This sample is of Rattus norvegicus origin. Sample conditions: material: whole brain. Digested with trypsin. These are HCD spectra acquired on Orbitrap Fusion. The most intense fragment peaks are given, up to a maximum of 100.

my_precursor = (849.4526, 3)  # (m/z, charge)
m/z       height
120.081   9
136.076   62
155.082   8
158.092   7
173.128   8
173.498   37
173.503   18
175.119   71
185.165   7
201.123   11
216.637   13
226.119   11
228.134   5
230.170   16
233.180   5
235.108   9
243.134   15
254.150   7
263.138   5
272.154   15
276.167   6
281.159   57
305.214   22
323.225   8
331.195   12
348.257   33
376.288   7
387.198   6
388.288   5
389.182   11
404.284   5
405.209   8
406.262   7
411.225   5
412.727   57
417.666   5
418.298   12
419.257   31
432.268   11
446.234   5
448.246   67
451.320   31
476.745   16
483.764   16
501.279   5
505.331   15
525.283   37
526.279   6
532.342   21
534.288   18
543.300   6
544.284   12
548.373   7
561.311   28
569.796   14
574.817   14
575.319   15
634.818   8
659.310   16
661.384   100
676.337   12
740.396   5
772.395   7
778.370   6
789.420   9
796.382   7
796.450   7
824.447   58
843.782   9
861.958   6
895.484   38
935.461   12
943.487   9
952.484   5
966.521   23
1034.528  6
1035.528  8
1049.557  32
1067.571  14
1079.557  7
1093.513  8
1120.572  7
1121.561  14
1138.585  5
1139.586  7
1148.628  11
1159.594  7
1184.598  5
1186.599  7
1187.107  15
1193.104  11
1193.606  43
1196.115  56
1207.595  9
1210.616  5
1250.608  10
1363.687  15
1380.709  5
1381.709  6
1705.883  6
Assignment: [TMTpro]-NLEYAATVLESVYIDETRR, almost certain, 99%
Molecular formula: C106[13C]7H181N27[15N]2O37 | Calculated monoisotopic mass: 2545.3349 Da | Error: +0.4 ppm | Matched intensity: 55% | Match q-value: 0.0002 | Source protein: Dual specificity calcium/calmodulin-dependent 3',5'-cyclic nucleotide phosphodiesterase 1C (Pde1c, Q63421) | Residues the ladder does not order: L9-E10, T17-R18
Assignments:
661.384  b3
175.119  y1
136.076  immonium Y
824.447  b4
281.159  y4^2
895.484  b5
1049.557  b7-H2O
419.257  b1
561.311  y4
966.521  b6
305.214  whole tag
532.342  b2
476.745  y7^2
659.310  y5-NH3
1363.687  y11-NH3
243.134  internal-LE
272.154  y4-H2O^2
569.796  y9^2
1067.571  b7
1121.561  y9-NH3
216.637  y3^2
935.461  y7-NH3
544.284  y4-NH3
676.337  y5
432.268  y3
1148.628  b8-H2O
201.123  internal-TV
1250.608  y10-NH3
943.487  y16^2
789.420  y6
843.782  p-NH3^3
235.108  internal-YA
1035.528  y8-NH3+i
173.128  internal-TV-CO
772.395  y6-NH3
158.092  y1-NH3
1120.572  y9-H2O
796.450  a4
861.958  y15^2
543.300  y4-H2O
1705.883  y15-NH3
1034.528  y8-NH3
526.279  y8^2
387.198  internal-ETR
1381.709  y11+i
1380.709  y11
740.396  y12^2
1138.585  y9
952.484  y7
263.138  internal-VY